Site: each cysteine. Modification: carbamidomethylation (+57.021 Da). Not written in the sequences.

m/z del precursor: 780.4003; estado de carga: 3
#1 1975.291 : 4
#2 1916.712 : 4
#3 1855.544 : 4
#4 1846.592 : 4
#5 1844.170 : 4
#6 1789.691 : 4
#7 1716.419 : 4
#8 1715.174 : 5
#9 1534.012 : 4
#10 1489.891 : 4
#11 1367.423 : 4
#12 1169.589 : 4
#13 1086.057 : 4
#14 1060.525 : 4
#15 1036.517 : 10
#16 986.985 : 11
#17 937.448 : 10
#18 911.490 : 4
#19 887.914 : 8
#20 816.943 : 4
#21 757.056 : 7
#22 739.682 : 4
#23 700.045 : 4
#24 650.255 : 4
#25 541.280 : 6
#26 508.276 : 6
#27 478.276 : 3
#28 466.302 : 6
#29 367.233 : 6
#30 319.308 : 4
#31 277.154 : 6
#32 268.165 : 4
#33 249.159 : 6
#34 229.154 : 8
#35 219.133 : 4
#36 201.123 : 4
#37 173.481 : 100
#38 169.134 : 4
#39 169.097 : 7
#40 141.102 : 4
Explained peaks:
ion	m/z
y15^2	887.914
y16^2	937.448
y17^2	986.985
y18^2	1036.517
y19^2	1086.057
b2	169.097
b3	268.165
b4	367.233
b5	466.302
y2-17	277.154
a2	141.102
Leading candidate: APVVVVGDTHGQFHDLMEIFK
Probability correct: 0.90
Modifications: none
Formula: C107H163N27O30S
Monoisotopic mass: 2338.1780 Da
Precursor mass error: +0.5 ppm
Cleavages seen: 5 of 20
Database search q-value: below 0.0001
Protein match: Serine/threonine-protein phosphatase (CHLRE_09g391023v5, A0A2K3DE67)
Protein positions: 54-74
Taxon: Chlamydomonas reinhardtii
Observed mass: 2338.179 Da

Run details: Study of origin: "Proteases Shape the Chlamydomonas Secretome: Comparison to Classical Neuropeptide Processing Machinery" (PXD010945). Source organism: Chlamydomonas reinhardtii. Conditions of this sample: material: soluble secretome of mating gametes; extract: SDS-PAGE gel slice, tryptic digest. The sample was digested using trypsin. MS2 spectra: HCD, acquired on Orbitrap Fusion.